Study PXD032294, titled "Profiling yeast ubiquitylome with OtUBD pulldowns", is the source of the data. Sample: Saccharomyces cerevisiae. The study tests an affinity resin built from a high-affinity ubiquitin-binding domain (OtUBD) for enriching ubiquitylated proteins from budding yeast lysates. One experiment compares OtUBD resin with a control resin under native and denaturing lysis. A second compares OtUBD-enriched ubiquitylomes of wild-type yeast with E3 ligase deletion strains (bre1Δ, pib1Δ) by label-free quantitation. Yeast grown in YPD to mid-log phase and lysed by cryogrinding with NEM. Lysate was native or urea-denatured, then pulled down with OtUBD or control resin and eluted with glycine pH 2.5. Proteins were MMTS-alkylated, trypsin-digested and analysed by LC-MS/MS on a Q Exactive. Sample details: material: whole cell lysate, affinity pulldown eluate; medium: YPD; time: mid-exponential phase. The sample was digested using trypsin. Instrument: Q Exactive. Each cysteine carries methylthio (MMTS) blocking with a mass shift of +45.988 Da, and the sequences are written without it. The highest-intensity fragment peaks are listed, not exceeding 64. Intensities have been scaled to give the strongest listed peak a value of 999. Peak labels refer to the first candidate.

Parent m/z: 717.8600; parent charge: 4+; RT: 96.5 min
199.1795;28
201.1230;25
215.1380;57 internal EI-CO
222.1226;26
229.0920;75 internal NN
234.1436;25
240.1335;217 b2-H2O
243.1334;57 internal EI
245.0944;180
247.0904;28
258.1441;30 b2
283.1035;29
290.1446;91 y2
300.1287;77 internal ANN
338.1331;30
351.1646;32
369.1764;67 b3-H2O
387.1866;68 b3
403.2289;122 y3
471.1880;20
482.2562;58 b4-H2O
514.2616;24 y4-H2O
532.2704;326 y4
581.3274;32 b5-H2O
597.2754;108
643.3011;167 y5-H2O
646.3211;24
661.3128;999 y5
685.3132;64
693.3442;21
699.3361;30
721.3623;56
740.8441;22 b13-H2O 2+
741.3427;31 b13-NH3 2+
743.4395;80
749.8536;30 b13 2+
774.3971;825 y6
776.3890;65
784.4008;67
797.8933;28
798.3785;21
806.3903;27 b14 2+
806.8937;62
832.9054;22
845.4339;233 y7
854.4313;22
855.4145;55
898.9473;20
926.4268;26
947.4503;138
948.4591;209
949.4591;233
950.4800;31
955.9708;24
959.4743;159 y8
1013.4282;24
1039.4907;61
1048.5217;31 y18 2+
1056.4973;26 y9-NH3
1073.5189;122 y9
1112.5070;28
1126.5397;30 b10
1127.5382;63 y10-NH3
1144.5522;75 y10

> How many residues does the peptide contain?
Length: 25 residues.

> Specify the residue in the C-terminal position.
That is arginine (R).

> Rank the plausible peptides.
EKEIVSSHESKEDIIANNAIEEIDR (0.99)

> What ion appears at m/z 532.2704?
The identity of the m/z 532.2704 peak is y4: the last 4 residues (EIDR), charge 1+.

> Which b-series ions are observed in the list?
b2, b3, b10, b13 and b14.

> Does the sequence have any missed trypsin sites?
Uncut after K2 and K11; total 2.